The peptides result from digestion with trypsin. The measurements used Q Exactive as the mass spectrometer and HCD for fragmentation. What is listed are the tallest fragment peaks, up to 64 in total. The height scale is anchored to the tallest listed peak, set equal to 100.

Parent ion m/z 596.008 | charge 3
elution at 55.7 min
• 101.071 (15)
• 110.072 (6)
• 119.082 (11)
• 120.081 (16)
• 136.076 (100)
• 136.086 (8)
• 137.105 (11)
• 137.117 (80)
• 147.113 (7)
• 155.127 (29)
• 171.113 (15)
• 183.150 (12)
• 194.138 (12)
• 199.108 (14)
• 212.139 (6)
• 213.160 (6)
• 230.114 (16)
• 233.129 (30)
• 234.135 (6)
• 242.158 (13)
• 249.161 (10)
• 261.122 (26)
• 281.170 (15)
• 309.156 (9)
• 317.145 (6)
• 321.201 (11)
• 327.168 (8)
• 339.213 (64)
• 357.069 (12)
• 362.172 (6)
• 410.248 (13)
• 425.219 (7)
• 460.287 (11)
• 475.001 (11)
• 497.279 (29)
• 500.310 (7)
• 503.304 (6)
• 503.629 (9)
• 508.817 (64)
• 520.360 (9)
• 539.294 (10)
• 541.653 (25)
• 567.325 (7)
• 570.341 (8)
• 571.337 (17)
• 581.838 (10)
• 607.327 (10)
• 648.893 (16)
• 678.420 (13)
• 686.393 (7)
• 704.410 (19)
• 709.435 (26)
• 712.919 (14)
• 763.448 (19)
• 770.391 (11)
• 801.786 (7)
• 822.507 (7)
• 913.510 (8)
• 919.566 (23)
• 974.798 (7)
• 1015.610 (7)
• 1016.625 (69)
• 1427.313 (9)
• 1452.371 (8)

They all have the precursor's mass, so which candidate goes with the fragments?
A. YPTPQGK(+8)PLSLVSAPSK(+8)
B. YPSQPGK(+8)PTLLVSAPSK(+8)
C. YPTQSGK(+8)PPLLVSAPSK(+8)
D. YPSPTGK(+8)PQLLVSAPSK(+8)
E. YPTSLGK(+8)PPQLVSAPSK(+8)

C, YPTQSGK(+8)PPLLVSAPSK(+8). Tally of matched b and y ions: 11 for A, 10 for B, 18 for C, 10 for D and 11 for E.

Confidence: confident
Fragment ions: imm. Q (101.071), imm. Y (136.076), y1-H2O (137.117), y1 (155.127), int PT-CO (171.113), int GK(+8) (194.138), int PT (199.108), int LV (213.160), int TQ (230.114), a2 (233.129), y2 (242.158), b2 (261.122), int SGK(+8) (281.170), int PTQ-H2O (309.156), int TQS (317.145), y3-H2O (321.201), int PTQ (327.168), y3 (339.213), b3 (362.172), y4 (410.248), b8-H2O++ (425.219), y9++ (460.287), y5 (497.279), y10-NH3++ (500.310), y10++ (508.817), b10++ (539.294), y16+++ (541.653), int PTQSGK(+8) (607.327), y13++ (648.893), y14-NH3++ (704.410), y7 (709.435), y14++ (712.919), y15++ (763.448), b7 (770.391), y8 (822.507), y9 (919.566), y10 (1016.625)